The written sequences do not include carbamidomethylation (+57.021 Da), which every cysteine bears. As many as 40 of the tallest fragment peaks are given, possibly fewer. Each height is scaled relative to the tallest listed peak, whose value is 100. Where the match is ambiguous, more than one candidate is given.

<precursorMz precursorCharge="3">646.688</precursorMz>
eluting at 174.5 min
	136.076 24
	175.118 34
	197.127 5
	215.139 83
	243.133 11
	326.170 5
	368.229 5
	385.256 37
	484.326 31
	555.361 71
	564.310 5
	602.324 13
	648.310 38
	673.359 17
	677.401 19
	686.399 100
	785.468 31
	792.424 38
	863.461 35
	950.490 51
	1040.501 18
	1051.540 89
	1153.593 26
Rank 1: VGSVGYKADYLVMAVPLR
Confidence: good, 90%
Next best: nothing close
Theoretical neutral mass: 1937.0445 Da | Matched intensity: 51% | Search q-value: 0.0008 | Protein: Tryptophan 2-monooxygenase (PP_4983, Q88D45) | Residues the ladder does not order: V1-Y10, P16-L17
Fragment ions:
	136.076 24 "Imm-Y"
	175.118 34 "y1"
	197.127 5 "internal VP"
	215.139 83 "none"
	243.133 11 "none"
	326.170 5 "none"
	368.229 5 "y3-NH3"
	385.256 37 "y3"
	484.326 31 "y4"
	555.361 71 "y5"
	564.310 5 "none"
	602.324 13 "none"
	648.310 38 "none"
	673.359 17 "b7-H2O"
	677.401 19 "none"
	686.399 100 "y6"
	785.468 31 "y7"
	792.424 38 "none"
	863.461 35 "none"
	950.490 51 "none"
	1040.501 18 "b10"
	1051.540 89 "none"
	1153.593 26 "b11"
Further peaks fit a co-eluting peptide: EITSADLELFR (2+), giving b2 = 243.133 | y4 = 564.310 | y5 = 677.401 | y6 = 792.424 | y7 = 863.461 | y8 = 950.490 | y9 = 1051.540

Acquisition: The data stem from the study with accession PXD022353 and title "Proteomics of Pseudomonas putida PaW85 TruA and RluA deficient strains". Taxon: Pseudomonas putida KT2440. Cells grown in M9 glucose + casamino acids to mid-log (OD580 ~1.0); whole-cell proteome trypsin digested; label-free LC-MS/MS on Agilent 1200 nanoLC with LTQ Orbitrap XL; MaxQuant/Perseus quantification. Sample details: strain: PaW85 (KT2440 isogenic); material: whole cells; genotype: wild type; medium: M9 glucose + casamino acids; time: mid-log phase. Proteins were cut into peptides with trypsin. Spectra were acquired on LTQ Orbitrap XL.